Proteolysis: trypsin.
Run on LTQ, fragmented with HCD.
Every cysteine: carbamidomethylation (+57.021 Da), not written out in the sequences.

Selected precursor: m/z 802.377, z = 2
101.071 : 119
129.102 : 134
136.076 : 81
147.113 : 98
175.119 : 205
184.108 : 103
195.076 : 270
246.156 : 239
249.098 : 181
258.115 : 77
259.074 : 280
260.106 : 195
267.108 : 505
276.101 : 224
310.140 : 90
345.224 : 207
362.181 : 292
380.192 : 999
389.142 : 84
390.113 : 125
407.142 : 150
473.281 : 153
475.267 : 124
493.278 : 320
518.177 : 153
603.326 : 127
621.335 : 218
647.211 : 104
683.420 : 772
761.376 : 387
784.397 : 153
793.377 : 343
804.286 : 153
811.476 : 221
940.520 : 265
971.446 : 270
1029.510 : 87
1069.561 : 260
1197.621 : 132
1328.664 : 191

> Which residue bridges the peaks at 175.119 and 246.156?
A residue mass of 71.037, that of alanine (A), matches the observed gap of 71.037.

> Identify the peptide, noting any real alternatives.
QM(ox)MQEEQPLQVAR [0.90]

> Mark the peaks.
101.071  a1
175.119  y1
246.156  y2
259.074  b2-NH3
260.106  int MQ
276.101  b2
345.224  y3
390.113  b3-NH3
407.142  b3
473.281  y4
518.177  b4-NH3
647.211  b5-NH3
683.420  y6
793.377  p-H2O²⁺
811.476  y7
940.520  y8
1069.561  y9
1197.621  y10
1328.664  y11